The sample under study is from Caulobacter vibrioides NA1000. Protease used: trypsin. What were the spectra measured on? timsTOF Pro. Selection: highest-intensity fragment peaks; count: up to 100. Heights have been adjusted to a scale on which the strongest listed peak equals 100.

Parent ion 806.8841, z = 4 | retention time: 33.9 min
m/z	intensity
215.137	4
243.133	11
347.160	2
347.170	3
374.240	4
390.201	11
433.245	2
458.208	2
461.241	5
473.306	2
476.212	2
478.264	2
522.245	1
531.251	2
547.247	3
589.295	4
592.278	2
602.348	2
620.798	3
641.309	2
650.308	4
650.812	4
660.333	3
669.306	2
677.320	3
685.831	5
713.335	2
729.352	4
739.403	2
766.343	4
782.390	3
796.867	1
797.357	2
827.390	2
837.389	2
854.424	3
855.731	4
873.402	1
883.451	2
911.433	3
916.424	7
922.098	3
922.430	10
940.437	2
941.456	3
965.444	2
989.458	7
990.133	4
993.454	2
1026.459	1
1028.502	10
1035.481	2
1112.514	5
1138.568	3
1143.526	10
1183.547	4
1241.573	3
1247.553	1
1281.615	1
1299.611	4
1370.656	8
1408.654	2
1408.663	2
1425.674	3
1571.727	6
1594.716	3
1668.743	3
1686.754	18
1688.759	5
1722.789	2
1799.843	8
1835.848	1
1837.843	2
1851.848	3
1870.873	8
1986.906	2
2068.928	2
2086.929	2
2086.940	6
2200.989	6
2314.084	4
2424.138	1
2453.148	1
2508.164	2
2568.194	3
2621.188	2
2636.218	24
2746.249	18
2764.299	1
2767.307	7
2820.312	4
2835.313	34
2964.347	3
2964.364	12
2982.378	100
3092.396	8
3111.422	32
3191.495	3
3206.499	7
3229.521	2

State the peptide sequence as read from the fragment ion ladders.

At charge 4+, a precursor m/z of 806.8841 gives a neutral mass of 3223.507 Da.

y ions: C-terminus first, starting mass water plus a proton (19.018):
y 374.240: +355.222 = an unread stretch
y 473.306: +99.066 = V
y 602.348: +129.042 = E
y 739.403: +137.055 = H
y 854.424: +115.021 = D
y 941.456: +87.032 = S
y 1028.502: +87.046 = S
y 1143.526: +115.024 = D
y 1299.611: +156.085 = a gap that could be R, or G + V
y 1370.656: +71.045 = A
y 1571.727: +201.071 = a gap that could be N + S
y 1686.754: +115.027 = D
y 1799.843: +113.089 = L/I
y 1870.873: +71.030 = A
y 2086.940: +216.067 = a gap that could be D + T, or E + S
y 2200.989: +114.049 = N
y 2314.084: +113.095 = L/I
y 2508.164: +194.080 = a gap that could be G + H
y 2636.218: +128.054 = a gap that could be Q, or A + G
y 2835.313: +199.095 = a gap that could be A + Q
y 2982.378: +147.065 = F
y 3111.422: +129.044 = E
Delta (MH+ - last y): 113.09 = L/I

With a proton (1.007) as the starting point, the b ladder from the N-terminus reads:
b2 243.133: +242.126 = a gap that could be E + L/I, or K + N
b3 390.201: +147.068 = F
b4 461.241: +71.040 = A
b5 589.295: +128.054 = Q
b6 660.333: +71.038 = A
b 911.433: +251.100 = a gap that could be H + N
b 1138.568: +227.135 = a gap that could be A + R, or L/I + N, or Q + V
b 1425.674: +287.106 = an unread stretch

Joining the ladders at b 660.333 and y 2508.164: 57.02 = G

So far the sequence reads LEFAQAG[194.080]LN[216.067]ALD[201.071]A[156.085]DSSDHEV[355.222], with masses in place of the unread parts. L is written for L/I.

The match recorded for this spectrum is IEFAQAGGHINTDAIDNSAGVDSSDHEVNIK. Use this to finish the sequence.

- GH: calculated 194.080, observed 194.080
- TD: calculated 216.075, observed 216.067
- NS: calculated 201.075, observed 201.071
- GV: calculated 156.090, observed 156.085
- NIK: calculated 355.222, observed 355.222
The whole peptide comes to 3223.502 Da, against 3223.507 measured.

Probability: 99%
Assigned peaks:
215.137	a(2)
243.133	b(2)
347.170	FAQ internal
374.240	y(3)
390.201	b(3)
433.245	a(4)
461.241	b(4)
473.306	y(4)
476.212	EFAQ internal
589.295	b(5)
602.348	y(5)
641.309	y(12)-H2O^2+
650.308	y(12)^2+
650.812	y(12)^2+ M+1
660.333	b(6)
669.306	b(13)-NH3^2+
677.320	y(13)-NH3^2+
685.831	y(13)^2+
713.335	b(14)^2+
729.352	y(14)^2+
739.403	y(6)
827.390	b(16)^2+
854.424	y(7)
855.731	y(25)^3+
911.433	b(9)
922.098	y(27)^3+
922.430	y(27)^3+ M+1
941.456	y(8)
993.454	y(19)^2+
1028.502	y(9)
1035.481	y(20)-NH3^2+
1138.568	b(11)
1143.526	y(10)
1281.615	y(12)-H2O
1299.611	y(12)
1370.656	y(13)
1408.654	b(14)-NH3
1425.674	b(14)
1571.727	y(15)
1668.743	y(16)-H2O
1686.754	y(16)
1799.843	y(17)
1837.843	b(18)-NH3
1870.873	y(18)
2068.928	y(20)-H2O
2086.940	y(20)
2200.989	y(21)
2314.084	y(22)
2508.164	y(24)
2636.218	y(26)
2746.249	y(27)-H2O
2764.299	y(27)
2835.313	y(28)
2964.364	y(29)-H2O
2982.378	y(29)
3111.422	y(30)